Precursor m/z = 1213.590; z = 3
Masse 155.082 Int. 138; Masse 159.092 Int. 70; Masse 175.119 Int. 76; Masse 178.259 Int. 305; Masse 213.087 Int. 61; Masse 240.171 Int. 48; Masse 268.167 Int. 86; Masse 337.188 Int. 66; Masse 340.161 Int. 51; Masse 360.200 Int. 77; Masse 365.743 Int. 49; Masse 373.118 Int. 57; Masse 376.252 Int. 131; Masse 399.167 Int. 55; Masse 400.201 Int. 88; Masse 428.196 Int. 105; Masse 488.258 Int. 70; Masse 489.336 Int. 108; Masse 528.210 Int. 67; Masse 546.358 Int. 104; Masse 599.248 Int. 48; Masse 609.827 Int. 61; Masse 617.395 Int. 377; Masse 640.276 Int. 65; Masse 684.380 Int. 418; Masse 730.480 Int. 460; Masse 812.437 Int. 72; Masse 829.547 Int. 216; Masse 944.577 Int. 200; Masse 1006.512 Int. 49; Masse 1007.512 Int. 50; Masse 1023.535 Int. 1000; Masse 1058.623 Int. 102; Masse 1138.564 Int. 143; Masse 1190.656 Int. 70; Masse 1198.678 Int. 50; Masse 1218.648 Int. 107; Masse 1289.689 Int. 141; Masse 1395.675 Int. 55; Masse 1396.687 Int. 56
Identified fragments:
ion	m/z
y1	175.12
y3	360.20
y4	488.26
y6	684.38
y7	812.44
y9	1023.54
y10	1138.56
y12	1395.68
b1	376.25
b2	489.34
b3	546.36
b4	617.40
b5	730.48
b6	829.55
b7	944.58
b8	1058.62
b9	1218.65
b10	1289.69
y9-NH3	1006.51
a9	1190.66
PG internal	155.08
PD internal	213.09
PGL internal	268.17
PNQ internal	340.16
C[Carbamidomethyl]PD internal	373.12
PDW internal	399.17
PGLC[Carbamidomethyl] internal	428.20
PDWE internal	528.21
PDWEA internal	599.25
PGLC[Carbamidomethyl]PD internal	640.28
W immonium	159.09
y9-NH3+i	1007.51
y12+i	1396.69
Candidates, best first:
1) [TMTpro]-ALGALVDNC[Carbamidomethyl]APGLC[Carbamidomethyl]PDWEAWDPNQPVQNAR: 0.99
PTMs: a TMTpro tag on the N-terminus, carbamidomethylation on C9 and carbamidomethylation on C14 | Elemental formula: C152[13C]7H241N43[15N]2O49S2 | Theoretical neutral mass: 3637.7367 Da | Share of listed intensity explained: 88% | Species: Mus musculus | Neutral mass: 3637.748 Da | Order not fixed by the main ion series: P11-E18, A19-W20, P22-N23, P25-V26, N28-A29

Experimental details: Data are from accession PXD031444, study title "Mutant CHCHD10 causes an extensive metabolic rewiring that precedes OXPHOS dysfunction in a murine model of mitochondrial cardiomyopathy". The sample was obtained from Mus musculus. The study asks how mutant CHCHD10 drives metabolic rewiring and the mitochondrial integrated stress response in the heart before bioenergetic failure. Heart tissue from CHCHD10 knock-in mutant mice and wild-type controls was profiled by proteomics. Experimental condition: material: heart. Proteolytic enzyme: trypsin. Measured on Orbitrap Fusion Lumos (HCD).